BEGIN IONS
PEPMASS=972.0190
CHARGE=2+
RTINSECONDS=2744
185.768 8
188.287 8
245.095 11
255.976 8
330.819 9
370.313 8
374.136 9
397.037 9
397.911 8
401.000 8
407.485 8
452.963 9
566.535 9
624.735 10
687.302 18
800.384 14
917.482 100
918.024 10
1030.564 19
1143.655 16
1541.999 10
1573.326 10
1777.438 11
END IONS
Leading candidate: LLPM(ox)EEALLPAPTFTQR [60%]
Observed mass: 1942.023 Da
Explained peaks: 917.48: y(8), 1030.56: y(9), 1143.66: y(10), 800.38: b(7), 245.10: internal PM(ox), 374.14: internal PM(ox)E, 687.30: internal PM(ox)EEAL

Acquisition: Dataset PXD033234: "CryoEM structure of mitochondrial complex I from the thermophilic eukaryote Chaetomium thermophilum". The sample material stems from Thermochaetoides thermophila. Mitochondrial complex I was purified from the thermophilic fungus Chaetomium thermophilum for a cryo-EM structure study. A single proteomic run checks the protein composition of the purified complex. Experimental condition: material: purified mitochondrial complex I. Proteolysis: trypsin. Tandem mass spectra were obtained on Orbitrap Fusion Lumos by means of HCD fragmentation.